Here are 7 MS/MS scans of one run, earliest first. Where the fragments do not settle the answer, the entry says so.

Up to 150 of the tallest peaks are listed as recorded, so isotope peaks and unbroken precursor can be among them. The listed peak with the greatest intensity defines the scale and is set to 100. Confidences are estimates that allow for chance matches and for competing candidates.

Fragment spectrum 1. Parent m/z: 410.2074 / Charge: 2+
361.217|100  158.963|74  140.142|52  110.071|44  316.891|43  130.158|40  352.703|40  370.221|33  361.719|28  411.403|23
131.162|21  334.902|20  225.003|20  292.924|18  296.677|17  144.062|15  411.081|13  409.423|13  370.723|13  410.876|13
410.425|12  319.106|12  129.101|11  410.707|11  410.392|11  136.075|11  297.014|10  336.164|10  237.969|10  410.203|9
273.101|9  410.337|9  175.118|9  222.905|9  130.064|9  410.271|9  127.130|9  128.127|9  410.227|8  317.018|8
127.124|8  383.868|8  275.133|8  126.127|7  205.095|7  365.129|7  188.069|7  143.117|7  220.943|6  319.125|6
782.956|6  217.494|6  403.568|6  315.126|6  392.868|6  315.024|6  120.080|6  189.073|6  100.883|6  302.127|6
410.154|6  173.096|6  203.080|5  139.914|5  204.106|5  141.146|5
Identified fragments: none made
Possible peptides: no reliable match
Neutral mass: 818.400 Da

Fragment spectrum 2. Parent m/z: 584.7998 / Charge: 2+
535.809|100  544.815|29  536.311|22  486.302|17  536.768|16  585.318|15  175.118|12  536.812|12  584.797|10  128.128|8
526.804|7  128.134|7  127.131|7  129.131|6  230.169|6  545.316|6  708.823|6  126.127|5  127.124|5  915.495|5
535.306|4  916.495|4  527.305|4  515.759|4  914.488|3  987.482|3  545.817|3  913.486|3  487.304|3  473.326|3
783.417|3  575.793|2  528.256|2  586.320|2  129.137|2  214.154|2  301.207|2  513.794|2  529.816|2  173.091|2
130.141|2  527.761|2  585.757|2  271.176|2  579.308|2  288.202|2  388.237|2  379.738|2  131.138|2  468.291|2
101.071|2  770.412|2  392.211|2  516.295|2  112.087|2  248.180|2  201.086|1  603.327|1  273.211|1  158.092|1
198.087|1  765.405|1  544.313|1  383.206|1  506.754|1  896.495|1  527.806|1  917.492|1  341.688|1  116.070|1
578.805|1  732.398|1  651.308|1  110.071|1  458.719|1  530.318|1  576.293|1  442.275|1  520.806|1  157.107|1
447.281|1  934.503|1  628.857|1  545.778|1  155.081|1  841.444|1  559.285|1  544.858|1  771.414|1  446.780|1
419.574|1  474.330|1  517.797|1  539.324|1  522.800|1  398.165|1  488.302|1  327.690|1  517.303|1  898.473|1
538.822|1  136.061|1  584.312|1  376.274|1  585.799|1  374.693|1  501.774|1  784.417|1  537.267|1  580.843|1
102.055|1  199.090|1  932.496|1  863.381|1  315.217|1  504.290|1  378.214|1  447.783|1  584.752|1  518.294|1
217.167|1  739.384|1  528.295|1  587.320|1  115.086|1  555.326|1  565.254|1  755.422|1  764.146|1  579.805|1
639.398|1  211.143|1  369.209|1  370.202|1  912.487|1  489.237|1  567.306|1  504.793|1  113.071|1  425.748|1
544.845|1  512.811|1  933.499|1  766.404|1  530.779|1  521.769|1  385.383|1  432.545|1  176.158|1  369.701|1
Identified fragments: y1 +R 175.118 | y2 +L 288.202 | y4 +PT 486.302 | b1 +(+229.16)-A 301.207 | b2 +S 388.237 | b3 +Q 516.295 | y1-H2O 157.107 | y1-NH3 158.092 | y2-NH3 271.176 | y4-H2O 468.291 | y5-H3PO4 555.326 | y7-H3PO4 770.412 | b6-H3PO4 783.417 | b6-H2O 863.381 | b7-H3PO4 896.495 | a1 273.211 | parent-H3PO4^2 535.809 | parent-H2O^2 575.793 | parent^2 584.797 | immonium Q 101.071 | immonium R-NH3 112.087 | tag ion 230.169 | reporter 126.127 | reporter 127.124 | reporter 127.131 | reporter 128.128 | reporter 128.134 | reporter 129.131 | reporter 129.137 | reporter 130.141 | reporter 131.138 | y4 iso1 487.304 | b3 iso1 517.303 | parent-H3PO4^2 iso1 536.311 | parent-H3PO4^2 iso2 536.812 | parent-H2O^2 iso1 576.293 | y7-H3PO4 iso1 771.414 | b6-H3PO4 iso1 784.417
Possible peptides:
1. (+229.16)-ASQS(+79.97)PTLR	90%
Neutral mass: 1167.585 Da

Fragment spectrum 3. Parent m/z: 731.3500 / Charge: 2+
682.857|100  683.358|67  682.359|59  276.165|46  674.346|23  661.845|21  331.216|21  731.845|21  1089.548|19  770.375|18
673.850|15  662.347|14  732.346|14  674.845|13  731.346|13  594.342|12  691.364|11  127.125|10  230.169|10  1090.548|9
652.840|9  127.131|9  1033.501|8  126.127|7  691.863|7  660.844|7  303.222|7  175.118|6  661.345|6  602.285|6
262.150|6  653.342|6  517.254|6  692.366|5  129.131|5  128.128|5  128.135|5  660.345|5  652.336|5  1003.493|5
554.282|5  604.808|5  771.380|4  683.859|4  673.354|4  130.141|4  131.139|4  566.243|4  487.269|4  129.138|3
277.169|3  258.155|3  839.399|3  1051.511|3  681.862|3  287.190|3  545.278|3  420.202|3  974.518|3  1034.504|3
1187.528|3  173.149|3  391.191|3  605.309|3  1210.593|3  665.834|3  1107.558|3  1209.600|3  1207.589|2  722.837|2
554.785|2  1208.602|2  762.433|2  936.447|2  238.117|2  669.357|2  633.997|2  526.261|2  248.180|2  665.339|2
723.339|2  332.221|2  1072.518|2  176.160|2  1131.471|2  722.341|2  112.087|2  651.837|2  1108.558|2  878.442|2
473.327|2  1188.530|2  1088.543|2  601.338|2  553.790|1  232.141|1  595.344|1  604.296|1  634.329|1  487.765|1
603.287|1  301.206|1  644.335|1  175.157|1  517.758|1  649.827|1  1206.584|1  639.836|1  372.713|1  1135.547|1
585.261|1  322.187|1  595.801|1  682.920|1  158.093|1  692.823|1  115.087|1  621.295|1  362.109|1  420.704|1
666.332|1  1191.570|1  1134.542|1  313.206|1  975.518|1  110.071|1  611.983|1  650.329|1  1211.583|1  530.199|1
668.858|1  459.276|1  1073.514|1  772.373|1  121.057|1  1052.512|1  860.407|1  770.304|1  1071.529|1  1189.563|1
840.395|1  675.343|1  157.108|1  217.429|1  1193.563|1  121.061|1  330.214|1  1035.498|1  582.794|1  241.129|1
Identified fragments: y1 +R 175.118 | y2 +S 262.150 | y3 +E 391.191 | y5 +PN 602.285 | y7 +PA 770.375 | y10 +PPS(+79.97) 1131.471 | y10^2 566.243 | b1 +(+229.16)-T 331.216 | b6 860.407 | y1-H2O 157.108 | y1-NH3 158.093 | y5-NH3 585.261 | y8-H3PO4 839.399 | y8-H3PO4^2 420.202 | y9-H3PO4 936.447 | y10-H3PO4 1033.501 | y10-H3PO4^2 517.254 | b4-H3PO4 594.342 | b6-H3PO4 762.433 | a1 303.222 | parent-H3PO4^2 682.359 | parent-H2O^2 722.341 | parent-NH3^2 722.837 | parent^2 731.346 | internal PPS(+79.97) 362.109 | internal PPS(+79.97)PA 530.199 | immonium R-NH3 112.087 | tag ion 230.169 | reporter 126.127 | reporter 127.125 | reporter 127.131 | reporter 128.128 | reporter 128.135 | reporter 129.131 | reporter 129.138 | reporter 130.141 | reporter 131.139 | b1 iso1 332.221 | y8-H3PO4^2 iso1 420.704 | y10-H3PO4^2 iso1 517.758 | b4-H3PO4 iso1 595.344 | y5 iso1 603.287 | parent-NH3^2 iso1 723.339 | parent^2 iso1 731.845 | parent^2 iso2 732.346 | y7 iso1 771.380 | y8-H3PO4 iso1 840.395 | y10-H3PO4 iso1 1034.504 | y10-H3PO4 iso2 1035.498
Possible peptides:
1. (+229.16)-TPPS(+79.97)PAPNESR	98%
Neutral mass: 1460.685 Da

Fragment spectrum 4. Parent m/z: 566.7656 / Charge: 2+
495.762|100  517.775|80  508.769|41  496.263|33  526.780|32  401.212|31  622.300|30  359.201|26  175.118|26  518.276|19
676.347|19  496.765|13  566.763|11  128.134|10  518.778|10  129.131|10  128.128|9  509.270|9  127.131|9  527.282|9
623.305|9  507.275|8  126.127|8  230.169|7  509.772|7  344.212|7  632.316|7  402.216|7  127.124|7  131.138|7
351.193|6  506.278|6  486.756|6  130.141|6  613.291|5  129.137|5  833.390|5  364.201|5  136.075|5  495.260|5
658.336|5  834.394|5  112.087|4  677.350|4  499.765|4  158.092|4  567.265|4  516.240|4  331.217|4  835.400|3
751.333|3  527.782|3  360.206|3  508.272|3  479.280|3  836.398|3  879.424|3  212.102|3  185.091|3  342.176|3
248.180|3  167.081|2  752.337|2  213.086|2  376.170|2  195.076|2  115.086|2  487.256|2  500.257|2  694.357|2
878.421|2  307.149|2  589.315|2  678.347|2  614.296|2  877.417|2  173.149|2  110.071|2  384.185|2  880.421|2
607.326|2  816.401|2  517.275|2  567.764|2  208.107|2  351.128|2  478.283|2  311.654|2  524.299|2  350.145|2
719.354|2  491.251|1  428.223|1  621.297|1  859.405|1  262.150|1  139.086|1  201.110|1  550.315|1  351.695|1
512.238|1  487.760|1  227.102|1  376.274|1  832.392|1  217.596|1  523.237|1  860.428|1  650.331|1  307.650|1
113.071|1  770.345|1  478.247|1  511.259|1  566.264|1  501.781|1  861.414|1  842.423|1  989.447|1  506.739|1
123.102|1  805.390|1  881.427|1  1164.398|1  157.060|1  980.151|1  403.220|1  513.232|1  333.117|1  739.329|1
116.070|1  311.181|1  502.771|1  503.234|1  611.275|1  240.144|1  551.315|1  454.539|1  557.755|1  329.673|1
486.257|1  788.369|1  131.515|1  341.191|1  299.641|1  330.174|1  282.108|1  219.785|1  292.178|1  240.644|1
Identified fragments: y1 +R 175.118 | y2 +S 262.150 | y3 +P 359.201 | b2 +(+229.16)-EF 506.278 | b3 +T 607.326 | y1-NH3 158.092 | y3-H2O 341.191 | y3-NH3 342.176 | y4-H3PO4 428.223 | b3-H2O 589.315 | b4-H3PO4 676.347 | b6-H3PO4 860.428 | a1 331.217 | a2 478.283 | parent-H3PO4^2 517.775 | parent-H2O^2 557.755 | parent^2 566.763 | immonium R-NH3 112.087 | tag ion 230.169 | reporter 126.127 | reporter 127.124 | reporter 127.131 | reporter 128.128 | reporter 128.134 | reporter 129.131 | reporter 129.137 | reporter 130.141 | reporter 131.138 | y3 iso1 360.206 | parent-H3PO4^2 iso1 518.276 | parent-H3PO4^2 iso2 518.778 | parent^2 iso1 567.265 | parent^2 iso2 567.764 | b4-H3PO4 iso1 677.350
Possible peptides:
1. (+229.16)-EFTS(+79.97)PSR	50%
2. something unlisted	50%
Neutral mass: 1131.517 Da

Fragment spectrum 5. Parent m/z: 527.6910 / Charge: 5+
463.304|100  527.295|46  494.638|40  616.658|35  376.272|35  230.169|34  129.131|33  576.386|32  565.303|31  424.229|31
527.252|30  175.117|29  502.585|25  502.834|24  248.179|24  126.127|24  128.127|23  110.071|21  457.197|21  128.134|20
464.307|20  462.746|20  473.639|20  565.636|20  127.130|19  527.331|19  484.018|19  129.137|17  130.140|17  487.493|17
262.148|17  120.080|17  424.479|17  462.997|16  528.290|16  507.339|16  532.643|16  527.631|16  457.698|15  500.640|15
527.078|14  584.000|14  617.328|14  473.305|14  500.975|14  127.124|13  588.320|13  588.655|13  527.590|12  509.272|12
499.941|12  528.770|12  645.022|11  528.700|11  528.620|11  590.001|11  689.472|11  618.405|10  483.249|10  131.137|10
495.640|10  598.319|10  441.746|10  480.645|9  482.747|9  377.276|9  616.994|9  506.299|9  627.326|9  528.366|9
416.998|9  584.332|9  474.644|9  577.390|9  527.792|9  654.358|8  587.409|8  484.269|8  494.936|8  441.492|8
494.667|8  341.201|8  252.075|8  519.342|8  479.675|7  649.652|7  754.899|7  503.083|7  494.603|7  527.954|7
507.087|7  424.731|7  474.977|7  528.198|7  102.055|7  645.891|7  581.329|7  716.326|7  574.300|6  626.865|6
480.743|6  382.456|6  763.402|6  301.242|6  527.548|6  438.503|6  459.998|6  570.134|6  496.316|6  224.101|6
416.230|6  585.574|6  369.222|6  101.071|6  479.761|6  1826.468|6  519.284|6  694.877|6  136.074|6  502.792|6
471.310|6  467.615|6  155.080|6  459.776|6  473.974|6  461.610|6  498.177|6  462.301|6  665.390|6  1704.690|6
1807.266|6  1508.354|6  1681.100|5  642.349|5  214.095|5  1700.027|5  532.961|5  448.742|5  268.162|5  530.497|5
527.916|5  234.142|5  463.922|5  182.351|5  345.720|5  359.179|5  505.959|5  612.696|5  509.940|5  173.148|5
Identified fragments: y1 +K(+229.16) 376.272 | y2 +S 463.304 | y3 +L 576.386 | y4 +L 689.472 | y9^3 416.230 | b7^2 694.877 | b8^2 +H 763.402 | b8^3 509.272 | b7-H3PO4^2 645.891 | b8-NH3^2 754.899 | internal PGL 268.162 | immonium H 110.071 | tag ion 230.169 | reporter 126.127 | reporter 127.124 | reporter 127.130 | reporter 128.127 | reporter 128.134 | reporter 129.131 | reporter 129.137 | reporter 130.140 | reporter 131.137 | y1 iso1 377.276 | y2 iso1 464.307 | y3 iso1 577.390
Possible peptides:
1. (+229.16)-RK(+229.16)S(+79.97)NHINHVS(+79.97)PGLLSK(+229.16)	70%
2. something unlisted	30%
Neutral mass: 2633.419 Da

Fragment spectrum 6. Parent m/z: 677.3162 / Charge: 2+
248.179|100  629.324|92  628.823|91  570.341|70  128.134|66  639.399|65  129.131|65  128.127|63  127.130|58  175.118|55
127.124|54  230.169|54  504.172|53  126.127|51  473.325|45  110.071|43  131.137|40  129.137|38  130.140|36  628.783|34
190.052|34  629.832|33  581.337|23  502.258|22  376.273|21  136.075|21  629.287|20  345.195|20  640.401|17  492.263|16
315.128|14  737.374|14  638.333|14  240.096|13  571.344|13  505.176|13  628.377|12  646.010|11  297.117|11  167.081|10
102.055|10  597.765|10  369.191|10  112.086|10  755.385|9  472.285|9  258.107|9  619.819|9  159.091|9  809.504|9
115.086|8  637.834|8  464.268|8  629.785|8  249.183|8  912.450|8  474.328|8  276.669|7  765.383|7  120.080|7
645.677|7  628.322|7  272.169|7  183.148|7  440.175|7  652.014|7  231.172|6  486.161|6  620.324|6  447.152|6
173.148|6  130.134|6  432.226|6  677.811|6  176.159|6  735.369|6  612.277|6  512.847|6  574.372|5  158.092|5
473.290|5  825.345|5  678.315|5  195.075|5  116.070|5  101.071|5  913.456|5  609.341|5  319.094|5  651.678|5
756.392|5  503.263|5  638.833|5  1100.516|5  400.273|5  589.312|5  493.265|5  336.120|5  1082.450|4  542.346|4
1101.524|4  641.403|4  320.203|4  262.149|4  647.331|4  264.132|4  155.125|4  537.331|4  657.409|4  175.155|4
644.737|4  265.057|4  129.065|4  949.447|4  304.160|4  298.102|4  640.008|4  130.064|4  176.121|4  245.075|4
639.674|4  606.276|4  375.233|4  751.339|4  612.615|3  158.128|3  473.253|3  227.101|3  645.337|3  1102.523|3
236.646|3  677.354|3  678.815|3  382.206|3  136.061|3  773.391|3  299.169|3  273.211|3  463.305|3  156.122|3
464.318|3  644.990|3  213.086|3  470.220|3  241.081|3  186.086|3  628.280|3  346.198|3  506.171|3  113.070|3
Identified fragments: y1 +K(+229.16) 376.273 | y2 +P 473.325 | y4 +PS(+79.97) 737.374 | y4^2 369.191 | b1 +(+42.01)-M(+15.99) 190.052 | b2 +E 319.094 | b3 +Q 447.152 | b4 +G 504.172 | y3-H3PO4 542.346 | y4-H3PO4 639.399 | y4-H3PO4^2 320.203 | y6-H3PO4 809.504 | b4-CH4SO 440.175 | b4-H2O 486.161 | parent-H3PO4^2 628.322 | internal EQG-H2O 297.117 | internal QGL 299.169 | internal EQG 315.128 | immonium Q 101.071 | immonium E 102.055 | tag ion 230.169 | reporter 126.127 | reporter 127.124 | reporter 127.130 | reporter 128.127 | reporter 128.134 | reporter 129.131 | reporter 129.137 | reporter 130.134 | reporter 130.140 | reporter 131.137 | tag ion iso1 231.172 | y2 iso1 474.328 | b4 iso1 505.176 | y4-H3PO4 iso1 640.401 | y4-H3PO4 iso2 641.403
Possible peptides:
1. (+42.01)-M(+15.99)EQGLPS(+79.97)PK(+229.16)	85%
2. something unlisted	15%
Neutral mass: 1352.618 Da

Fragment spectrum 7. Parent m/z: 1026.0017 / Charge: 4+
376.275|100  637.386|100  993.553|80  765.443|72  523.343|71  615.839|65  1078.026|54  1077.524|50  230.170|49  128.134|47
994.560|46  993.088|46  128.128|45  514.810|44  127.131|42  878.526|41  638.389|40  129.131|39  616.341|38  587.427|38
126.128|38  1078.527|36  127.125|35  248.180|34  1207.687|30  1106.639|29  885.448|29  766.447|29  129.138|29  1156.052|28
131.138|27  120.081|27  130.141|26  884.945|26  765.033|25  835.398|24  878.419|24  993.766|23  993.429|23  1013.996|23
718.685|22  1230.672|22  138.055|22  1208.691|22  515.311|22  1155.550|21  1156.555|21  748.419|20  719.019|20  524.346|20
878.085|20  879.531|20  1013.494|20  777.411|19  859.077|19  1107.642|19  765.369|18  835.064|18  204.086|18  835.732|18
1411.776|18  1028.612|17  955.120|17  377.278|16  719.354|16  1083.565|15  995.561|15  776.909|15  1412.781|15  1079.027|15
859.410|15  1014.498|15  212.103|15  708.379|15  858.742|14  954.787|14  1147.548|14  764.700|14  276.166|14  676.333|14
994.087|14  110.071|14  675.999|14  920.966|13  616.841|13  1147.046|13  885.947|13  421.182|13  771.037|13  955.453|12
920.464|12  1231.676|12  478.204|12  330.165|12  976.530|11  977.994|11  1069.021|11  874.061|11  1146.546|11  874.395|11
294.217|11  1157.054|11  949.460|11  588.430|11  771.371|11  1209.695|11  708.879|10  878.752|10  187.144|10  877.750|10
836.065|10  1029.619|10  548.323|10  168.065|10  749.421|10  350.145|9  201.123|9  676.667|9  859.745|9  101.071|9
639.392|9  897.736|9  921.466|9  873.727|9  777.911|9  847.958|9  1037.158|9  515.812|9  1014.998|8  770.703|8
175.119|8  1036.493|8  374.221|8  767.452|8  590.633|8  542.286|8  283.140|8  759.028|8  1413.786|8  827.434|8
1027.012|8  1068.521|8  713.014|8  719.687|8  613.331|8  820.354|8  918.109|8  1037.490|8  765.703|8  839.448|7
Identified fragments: none made
Possible peptides: unidentified
Neutral mass: 4099.978 Da

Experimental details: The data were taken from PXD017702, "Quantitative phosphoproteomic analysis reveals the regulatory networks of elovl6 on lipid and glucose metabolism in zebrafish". The analysed material came from Danio rerio. Sample details: material: liver; extract: IMAC phosphopeptide enrichment; tmt mix: wild type and elovl6 knockout livers. Protease: trypsin. Acquisition details: instrument Q Exactive Plus, fragmentation HCD.